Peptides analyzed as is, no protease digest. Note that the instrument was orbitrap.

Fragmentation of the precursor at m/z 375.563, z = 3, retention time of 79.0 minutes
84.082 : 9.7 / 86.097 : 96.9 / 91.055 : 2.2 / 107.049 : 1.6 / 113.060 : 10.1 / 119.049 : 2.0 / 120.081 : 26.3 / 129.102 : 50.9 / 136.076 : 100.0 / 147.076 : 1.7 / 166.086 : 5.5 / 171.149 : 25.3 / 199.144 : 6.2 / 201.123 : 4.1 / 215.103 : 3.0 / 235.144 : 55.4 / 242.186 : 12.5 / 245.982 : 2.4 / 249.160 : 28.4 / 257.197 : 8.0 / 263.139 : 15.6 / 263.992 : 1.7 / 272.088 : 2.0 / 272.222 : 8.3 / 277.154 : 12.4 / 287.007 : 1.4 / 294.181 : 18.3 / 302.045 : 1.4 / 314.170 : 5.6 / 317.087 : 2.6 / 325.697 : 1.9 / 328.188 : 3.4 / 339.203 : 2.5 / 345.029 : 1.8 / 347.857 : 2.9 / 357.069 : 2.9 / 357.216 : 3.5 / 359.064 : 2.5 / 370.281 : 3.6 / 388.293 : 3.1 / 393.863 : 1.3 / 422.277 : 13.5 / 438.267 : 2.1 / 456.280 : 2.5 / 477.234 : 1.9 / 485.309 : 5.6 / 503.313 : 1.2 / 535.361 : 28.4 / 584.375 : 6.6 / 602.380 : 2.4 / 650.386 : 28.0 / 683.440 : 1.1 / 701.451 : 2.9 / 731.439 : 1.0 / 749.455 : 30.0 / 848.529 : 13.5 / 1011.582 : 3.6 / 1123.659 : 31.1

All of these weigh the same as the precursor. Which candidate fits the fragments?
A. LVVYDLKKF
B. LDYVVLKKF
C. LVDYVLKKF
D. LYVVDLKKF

D, namely LYVVDLKKF. The number of matched b and y ions is 7 for A, 5 for B, 6 for C and 10 for D.

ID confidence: 0.99
Peak annotations:
imm. Y: 136.08
imm. L/I: 86.10
int(YV-28): 235.14
y6: 749.46
y4: 535.36
a2: 249.16
y5: 650.39
imm. F: 120.08
int(VV-28): 171.15
y2: 294.18
int(YV): 263.14
y3: 422.28
y7: 848.53
int(LK): 242.19
b2: 277.15
imm. K-17: 84.08
int(KK): 257.20
int(VV): 199.14
int(DLKK): 485.31
int(VVD): 314.17
y1: 166.09
y8: 1011.58
int(LKK): 370.28
int(DLK): 357.22
int(VDL): 328.19
int(VD): 215.10
int(VDLK): 456.28
int(YVVD): 477.23
y5^2: 325.70
y6-18: 731.44